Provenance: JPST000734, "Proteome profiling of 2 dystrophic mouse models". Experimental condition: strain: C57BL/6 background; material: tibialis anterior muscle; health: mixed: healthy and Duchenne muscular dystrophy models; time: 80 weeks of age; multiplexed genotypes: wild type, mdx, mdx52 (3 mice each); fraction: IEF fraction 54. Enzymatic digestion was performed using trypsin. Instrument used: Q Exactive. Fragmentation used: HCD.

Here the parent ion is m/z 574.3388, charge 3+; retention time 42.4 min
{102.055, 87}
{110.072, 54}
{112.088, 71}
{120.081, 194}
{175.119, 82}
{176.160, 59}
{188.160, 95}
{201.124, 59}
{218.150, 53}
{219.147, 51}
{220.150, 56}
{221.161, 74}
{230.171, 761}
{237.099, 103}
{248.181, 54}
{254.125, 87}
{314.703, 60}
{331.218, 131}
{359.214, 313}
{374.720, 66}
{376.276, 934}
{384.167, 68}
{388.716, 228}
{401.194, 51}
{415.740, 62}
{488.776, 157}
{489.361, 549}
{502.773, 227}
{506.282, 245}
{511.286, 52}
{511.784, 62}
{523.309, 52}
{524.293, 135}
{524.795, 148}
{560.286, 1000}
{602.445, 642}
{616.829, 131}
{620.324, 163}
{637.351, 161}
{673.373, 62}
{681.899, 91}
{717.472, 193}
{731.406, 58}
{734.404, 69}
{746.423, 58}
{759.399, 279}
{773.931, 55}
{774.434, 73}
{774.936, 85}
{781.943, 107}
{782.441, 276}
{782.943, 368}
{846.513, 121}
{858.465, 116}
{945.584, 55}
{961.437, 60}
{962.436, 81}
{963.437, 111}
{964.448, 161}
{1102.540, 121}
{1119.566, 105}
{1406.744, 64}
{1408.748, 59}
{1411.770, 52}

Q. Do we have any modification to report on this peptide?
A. Yes - a TMT 6/10/11-plex tag on the N-terminus and a TMT 6/10/11-plex tag on K10.

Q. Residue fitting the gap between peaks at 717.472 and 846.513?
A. The gap equals 129.041 and corresponds to glutamate (E), which has a residue mass of 129.043.

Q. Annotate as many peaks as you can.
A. 102.055 immonium E; 112.088 immonium R-NH3; 120.081 immonium F; 230.171 whole tag; 331.218 a1+; 359.214 b1+; 376.276 y1+; 388.716 b4++; 489.361 y2+; 502.773 b6++; 506.282 b2+; 560.286 b7++; 602.445 y3+; 616.829 b8++; 620.324 b3+; 673.373 b9++; 681.899 y9++; 717.472 y4+; 759.399 b4-NH3+; 846.513 y5+; 858.465 b5-NH3+; 945.584 y6+; 1102.540 b7-NH3+; 1119.566 b7+

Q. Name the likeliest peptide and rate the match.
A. (+229.16)-EFNRVEDIIK(+229.16) - confident, 99%

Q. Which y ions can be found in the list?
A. y1, y2, y3, y4, y5, y6 and y9.